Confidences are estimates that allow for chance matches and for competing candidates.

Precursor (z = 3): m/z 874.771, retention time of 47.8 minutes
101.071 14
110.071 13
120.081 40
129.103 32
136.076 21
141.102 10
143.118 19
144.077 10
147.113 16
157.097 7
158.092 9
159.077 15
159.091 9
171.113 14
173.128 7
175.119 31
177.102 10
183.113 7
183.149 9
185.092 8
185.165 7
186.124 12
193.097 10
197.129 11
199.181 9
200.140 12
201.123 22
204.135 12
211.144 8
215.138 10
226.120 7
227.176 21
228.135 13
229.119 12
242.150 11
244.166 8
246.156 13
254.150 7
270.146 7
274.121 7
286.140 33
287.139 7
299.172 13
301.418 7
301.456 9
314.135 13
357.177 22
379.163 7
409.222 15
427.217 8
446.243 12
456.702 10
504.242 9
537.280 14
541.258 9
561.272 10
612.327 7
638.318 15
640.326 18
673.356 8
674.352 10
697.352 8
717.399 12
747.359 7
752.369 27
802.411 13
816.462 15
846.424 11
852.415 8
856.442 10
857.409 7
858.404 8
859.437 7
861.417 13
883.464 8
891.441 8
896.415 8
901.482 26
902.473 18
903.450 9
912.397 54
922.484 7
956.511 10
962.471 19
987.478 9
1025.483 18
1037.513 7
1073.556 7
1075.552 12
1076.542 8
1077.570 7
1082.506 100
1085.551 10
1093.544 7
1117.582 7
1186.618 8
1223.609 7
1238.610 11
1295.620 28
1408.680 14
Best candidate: DLGAFGLQVPSELGGVGLC(cam)NTQYAR, probability 99%
Formula: C114H180N32O37S | Calculated mass: 2621.2908 Da | From protein: Very long-chain specific acyl-CoA dehydrogenase, mitochondrial (ACADVL, A0A3Q2H2J1) | Residues: 138-162 | Taxon: Equus caballus | Order taken from the database: D1-L2, P10-S11, G15-V16
Fragment assignments: 101.07 [immonium Q], 120.08 [immonium F], 129.10 [internal-GV-28], 136.08 [immonium Y], 143.12 [internal-LG-28], 157.10 [internal-GV], 158.09 [y1-17], 171.11 [internal-LG], 175.12 [y1], 185.09 [internal-PS], 197.13 [internal-VP], 200.14 [internal-QV-28], 201.12 [a2], 228.14 [internal-QV], 229.12 [b2], 242.15 [internal-LQ], 246.16 [y2], 274.12 [internal-LC(cam)], 286.14 [b3], 299.17 [internal-GLQ], 314.14 [internal-PSE], 357.18 [b4], 409.22 [y3], 427.22 [internal-PSEL], 446.24 [internal-FGLQ], 456.70 [y7(2+)], 504.24 [b5], 537.28 [y4], 561.27 [b6], 638.32 [y5], 674.35 [b7], 752.37 [y6], 802.41 [b8], 852.42 [y16-18(2+)], 861.42 [y16(2+)], 883.46 [b9-18], 901.48 [b9], 912.40 [y7], 1025.48 [y8], 1082.51 [y9], 1085.55 [b11], 1238.61 [y11], 1295.62 [y12], 1408.68 [y13]

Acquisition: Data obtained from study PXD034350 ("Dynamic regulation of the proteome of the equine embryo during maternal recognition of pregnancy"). Sample organism: Equus caballus. Embryo samples concentrated on 10K Amicon filters, short SDS-PAGE, in-gel reduction, alkylation, LysC and trypsin digestion; nano-LC on a 50 cm C18 EasySpray column coupled to a Q Exactive HF-X, data-dependent acquisition, MaxQuant analysis. Proteolytic enzyme: trypsin. The data were collected using HCD fragmentation.